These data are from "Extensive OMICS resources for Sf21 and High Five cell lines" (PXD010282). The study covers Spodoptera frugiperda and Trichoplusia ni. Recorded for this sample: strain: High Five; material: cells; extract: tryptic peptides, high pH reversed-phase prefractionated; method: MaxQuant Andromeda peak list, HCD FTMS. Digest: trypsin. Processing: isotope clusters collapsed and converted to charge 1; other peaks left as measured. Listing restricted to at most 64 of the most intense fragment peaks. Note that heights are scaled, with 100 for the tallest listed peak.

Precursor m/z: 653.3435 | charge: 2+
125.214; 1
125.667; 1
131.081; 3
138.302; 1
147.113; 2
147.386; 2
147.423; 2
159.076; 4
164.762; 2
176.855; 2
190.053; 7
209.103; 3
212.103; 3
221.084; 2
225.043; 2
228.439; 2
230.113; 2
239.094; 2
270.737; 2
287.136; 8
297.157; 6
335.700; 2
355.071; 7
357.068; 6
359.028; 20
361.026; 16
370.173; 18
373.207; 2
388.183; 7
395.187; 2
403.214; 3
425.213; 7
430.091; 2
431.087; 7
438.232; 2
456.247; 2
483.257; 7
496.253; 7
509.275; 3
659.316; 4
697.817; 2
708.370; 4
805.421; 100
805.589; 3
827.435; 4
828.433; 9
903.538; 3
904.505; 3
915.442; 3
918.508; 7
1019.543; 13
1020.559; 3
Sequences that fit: {"SAQTLPAQQAYK": "almost certain, 99%"}
Matched intensity: 61%; Backbone bonds with an ion: 7 of 11; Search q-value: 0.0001; Neutral mass: 1304.672 Da
Annotation: 131.081 -> a2, 147.113 -> y1, 159.076 -> b2, 212.103 -> internal QT-H2O, 230.113 -> internal QT, 287.136 -> b3, 297.157 -> internal PAQ, 370.173 -> b4-H2O, 388.183 -> b4, 403.214 -> y7²⁺, 425.213 -> internal PAQQ, 483.257 -> b5-H2O, 496.253 -> internal PAQQA, 509.275 -> y4, 659.316 -> internal PAQQAY, 708.370 -> y6, 805.421 -> y7, 918.508 -> y8, 1019.543 -> y9